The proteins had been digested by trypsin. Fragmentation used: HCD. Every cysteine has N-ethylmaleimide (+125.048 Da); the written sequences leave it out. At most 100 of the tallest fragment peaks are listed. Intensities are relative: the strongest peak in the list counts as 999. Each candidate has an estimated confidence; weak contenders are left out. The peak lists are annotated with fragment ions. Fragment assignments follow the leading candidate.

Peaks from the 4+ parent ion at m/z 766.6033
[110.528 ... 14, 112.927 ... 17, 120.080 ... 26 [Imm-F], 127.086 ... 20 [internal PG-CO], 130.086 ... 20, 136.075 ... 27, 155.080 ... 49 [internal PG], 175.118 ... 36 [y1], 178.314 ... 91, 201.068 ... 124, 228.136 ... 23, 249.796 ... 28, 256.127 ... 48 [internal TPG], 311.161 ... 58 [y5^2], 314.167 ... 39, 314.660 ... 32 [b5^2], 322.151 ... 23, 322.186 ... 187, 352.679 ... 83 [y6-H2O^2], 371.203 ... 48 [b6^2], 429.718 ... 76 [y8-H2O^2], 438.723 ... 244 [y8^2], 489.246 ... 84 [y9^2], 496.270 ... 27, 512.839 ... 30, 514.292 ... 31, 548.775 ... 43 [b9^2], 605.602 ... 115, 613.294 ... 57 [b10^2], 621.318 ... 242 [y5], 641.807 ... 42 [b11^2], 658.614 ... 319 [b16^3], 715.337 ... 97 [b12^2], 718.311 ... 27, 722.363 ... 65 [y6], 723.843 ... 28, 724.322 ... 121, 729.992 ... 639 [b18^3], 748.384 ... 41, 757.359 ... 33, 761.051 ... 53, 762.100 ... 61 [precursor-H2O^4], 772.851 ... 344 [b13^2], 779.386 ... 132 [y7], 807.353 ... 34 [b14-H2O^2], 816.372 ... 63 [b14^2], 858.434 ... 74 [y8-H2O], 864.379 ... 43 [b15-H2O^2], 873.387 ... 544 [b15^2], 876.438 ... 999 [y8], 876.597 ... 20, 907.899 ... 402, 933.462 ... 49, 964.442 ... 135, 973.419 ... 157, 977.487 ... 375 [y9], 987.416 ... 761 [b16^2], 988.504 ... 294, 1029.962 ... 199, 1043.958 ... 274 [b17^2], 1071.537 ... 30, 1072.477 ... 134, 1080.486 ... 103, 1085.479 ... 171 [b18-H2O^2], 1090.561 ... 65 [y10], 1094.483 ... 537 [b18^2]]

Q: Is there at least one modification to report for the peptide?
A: No.

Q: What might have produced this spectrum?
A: RRGEEIPEEEGFDSNCITPGTPFMAR (almost certain)

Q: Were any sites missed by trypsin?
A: 2 left uncut: after R1 and R2.

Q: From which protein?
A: 5'-3' exoribonuclease 1 (RHTO0S_03e09362g, A0A061ALG1, Rhodotorula toruloides), residues 117 to 142 (other genes whose proteins hold it: 3).